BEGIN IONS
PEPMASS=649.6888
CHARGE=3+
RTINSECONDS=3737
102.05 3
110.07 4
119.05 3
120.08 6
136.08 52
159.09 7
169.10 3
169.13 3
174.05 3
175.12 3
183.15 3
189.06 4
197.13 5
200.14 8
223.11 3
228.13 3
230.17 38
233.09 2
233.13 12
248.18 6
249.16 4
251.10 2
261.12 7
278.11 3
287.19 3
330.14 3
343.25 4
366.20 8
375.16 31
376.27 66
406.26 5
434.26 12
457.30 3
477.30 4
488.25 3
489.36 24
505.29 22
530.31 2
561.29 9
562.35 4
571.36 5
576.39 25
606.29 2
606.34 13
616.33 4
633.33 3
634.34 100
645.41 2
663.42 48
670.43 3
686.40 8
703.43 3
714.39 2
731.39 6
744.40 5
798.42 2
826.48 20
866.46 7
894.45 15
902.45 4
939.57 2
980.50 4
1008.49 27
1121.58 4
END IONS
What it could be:
#1 [TMT6plex]-GFAEPYNLYSSLK[TMT6plex]	99%
Elemental formula: C86[13C]8H141N17[15N]2O25
Calculated monoisotopic mass: 1946.0555 Da
Precursor error: -5.6 ppm
Measured neutral mass: 1946.045 Da
Residues the ladder does not order: none
Ion assignments: b4 (634.34); y1 (376.27); immonium Y (136.08); y4 (663.42); intact tag (230.17); internal PYN (375.16); b7 (1008.49); y3 (576.39); y2 (489.36); b3 (505.29); y5 (826.48); b6 (894.45); a4 (606.34); internal PY-CO (233.13); b2 (434.26); internal NL-CO (200.14); a6 (866.46); internal PY (261.12); immonium F (120.08); b5 (731.39); a2 (406.26); b8 (1121.58); a3 (477.30); b4-H2O (616.33); a7 (980.50); internal NL (228.13); b1 (287.19); internal YN (278.11); internal PYNL (488.25); internal YS-CO (223.11); immonium E (102.05); y4-H2O (645.41); internal YS-H2O (233.09); y6 (939.57); internal YS (251.10)

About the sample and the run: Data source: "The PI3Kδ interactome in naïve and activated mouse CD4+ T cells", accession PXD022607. Organism of origin: Mus musculus. The enzyme used for digestion was trypsin. These are HCD spectra acquired on Q Exactive Plus.